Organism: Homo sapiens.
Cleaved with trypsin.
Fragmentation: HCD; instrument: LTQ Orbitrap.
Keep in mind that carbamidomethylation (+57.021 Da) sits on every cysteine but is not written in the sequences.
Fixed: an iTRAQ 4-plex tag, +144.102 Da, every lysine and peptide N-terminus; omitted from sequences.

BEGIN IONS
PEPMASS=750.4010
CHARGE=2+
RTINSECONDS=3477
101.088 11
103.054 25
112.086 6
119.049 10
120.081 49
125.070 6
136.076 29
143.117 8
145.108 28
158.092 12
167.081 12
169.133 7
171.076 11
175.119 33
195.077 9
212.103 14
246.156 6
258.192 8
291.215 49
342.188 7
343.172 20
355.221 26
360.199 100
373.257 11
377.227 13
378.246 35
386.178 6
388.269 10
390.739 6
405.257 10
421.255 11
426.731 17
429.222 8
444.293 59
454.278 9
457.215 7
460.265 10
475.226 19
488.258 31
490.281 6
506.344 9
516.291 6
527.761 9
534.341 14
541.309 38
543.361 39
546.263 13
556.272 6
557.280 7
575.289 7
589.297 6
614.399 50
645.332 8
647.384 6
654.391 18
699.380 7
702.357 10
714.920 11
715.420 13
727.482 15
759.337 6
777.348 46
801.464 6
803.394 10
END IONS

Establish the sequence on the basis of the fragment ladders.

The uncharged mass of the precursor at m/z 750.4010 (2+) is 1498.787 Da.

y series, read from the C-terminus, starting from water plus a proton (19.018):
y1 175.119: +156.101 = R
y2 246.156: +71.037 = A
y3 360.199: +114.043 = N
y4 475.226: +115.027 = D
y6 702.357: +227.131 = perhaps A + R, or L/I + N, or Q + V (order unknown)
y7 803.394: +101.037 = T
End of the y ladder to MH+: 696.40 = a gap that this step does not resolve

b series, reading in from the N-terminus, initial value a proton (1.007):
b1 258.192: +257.185 = L/I with the terminal +144.10
b2 421.255: +163.063 = Y
b3 534.341: +113.086 = L/I

Joining the ladders at b 534.341 and y 803.394: 163.07 = Y

Together the steps give LYLYT(227.131 Da)DNAR, with each open stretch written as its mass. Each L may be isoleucine.

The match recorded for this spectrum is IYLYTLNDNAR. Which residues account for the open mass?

LN weighs 227.127, for the gap of 227.131.
Peptide mass: 1498.790 Da (calculated).

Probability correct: 0.99
Fragment annotation: y(3) = 360.199, y(1) = 175.119, imm(Y) = 136.076, whole tag = 145.108, y(3)-NH3 = 343.172, y(4) = 475.226, b(3) = 534.341, y(1)-NH3 = 158.092, b(2) = 421.255, y(7) = 803.394, y(6) = 702.357, a(3) = 506.344, b(1) = 258.192, y(4)-H2O = 457.215, y(3)-H2O = 342.188, imm(R-NH3) = 112.086, y(2) = 246.156